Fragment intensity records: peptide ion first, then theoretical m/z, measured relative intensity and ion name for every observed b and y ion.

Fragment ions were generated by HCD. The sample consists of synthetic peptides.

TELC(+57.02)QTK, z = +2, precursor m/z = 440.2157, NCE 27
147.113	5	y(1)
231.098	43	b(2)
248.160	6	y(2)
268.628	1	y(4)(2+)
325.171	5	y(5)(2+)
344.182	2	b(3)
376.219	7	y(3)
536.250	31	y(4)
649.334	100	y(5)
778.376	17	y(6)

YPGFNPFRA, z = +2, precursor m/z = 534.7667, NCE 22
261.123	11	b(2)
318.145	4	b(3)
404.709	1	y(7)(2+)
453.235	100	y(8)(2+)
465.213	7	b(4)
490.277	16	y(4)
579.256	7	b(5)
604.320	18	y(5)
751.389	4	y(6)
808.410	28	y(7)
905.463	7	y(8)

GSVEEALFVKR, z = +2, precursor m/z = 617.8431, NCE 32
145.061	11	b(2)
175.119	47	y(1)
244.129	25	b(3)
303.214	26	y(2)
331.721	3	y(5)(2+)
367.240	8	y(6)(2+)
373.172	19	b(4)
402.282	31	y(3)
431.761	11	y(7)(2+)
496.282	38	y(8)(2+)
502.214	5	b(5)
545.816	39	y(9)(2+)
549.351	84	y(4)
573.251	8	b(6)
589.332	13	y(10)(2+)
662.435	72	y(5)
686.336	4	b(7)
733.472	100	y(6)
833.404	2	b(8)
862.515	99	y(7)
991.557	98	y(8)
1090.625	8	y(9)

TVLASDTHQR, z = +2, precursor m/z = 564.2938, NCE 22
175.119	4	y(1)
201.123	44	b(2)
303.178	7	y(2)
314.207	25	b(3)
372.175	2	y(6)(2+)
385.245	9	b(4)
407.694	8	y(7)(2+)
440.236	3	y(3)
464.236	100	y(8)(2+)
472.277	2	b(5)
513.770	5	y(9)(2+)
541.284	8	y(4)
587.304	2	b(6)
656.311	8	y(5)
743.343	31	y(6)
814.380	41	y(7)
825.410	4	b(8)
927.464	54	y(8)
953.469	2	b(9)

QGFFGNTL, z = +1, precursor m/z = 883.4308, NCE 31
186.087	22	b(2)
233.150	12	y(2)
333.156	100	b(3)
480.224	8	b(4)
537.246	7	b(5)
551.282	10	y(5)
651.289	5	b(6)
752.336	7	b(7)

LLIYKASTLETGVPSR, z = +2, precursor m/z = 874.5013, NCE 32
175.119	8	y(1)
227.175	64	b(2)
262.151	2	y(2)
340.259	29	b(3)
359.204	24	y(3)
458.272	3	y(4)
503.323	6	b(4)
515.294	8	y(5)
616.341	18	y(6)
617.358	1	b(11)(2+)
623.344	22	y(12)(2+)
631.418	2	b(5)
702.455	13	b(6)
704.875	19	y(13)(2+)
745.384	16	y(7)
761.417	8	y(14)(2+)
789.487	3	b(7)
817.959	4	y(15)(2+)
858.468	16	y(8)
959.516	19	y(9)
1046.548	60	y(10)
1117.585	100	y(11)
1132.661	1	b(10)
1245.680	42	y(12)
1389.799	2	b(13)
1408.743	36	y(13)
1521.827	9	y(14)

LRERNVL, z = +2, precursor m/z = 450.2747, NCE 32
132.102	7	y(1)
231.170	2	y(2)
270.192	2	b(2)
278.172	9	b(4)(2+)
335.193	16	b(5)(2+)
384.727	4	b(6)(2+)
393.733	100	y(6)(2+)
399.235	2	b(3)
501.314	5	y(4)
555.336	1	b(4)
630.357	11	y(5)

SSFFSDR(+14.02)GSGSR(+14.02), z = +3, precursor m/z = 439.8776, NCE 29
175.071	10	b(2)
189.135	4	y(1)
324.183	15	y(6)(2+)
381.696	4	y(7)(2+)
425.212	50	y(8)(2+)
477.242	4	y(5)
498.746	100	y(9)(2+)
572.281	88	y(10)(2+)
615.797	21	y(11)(2+)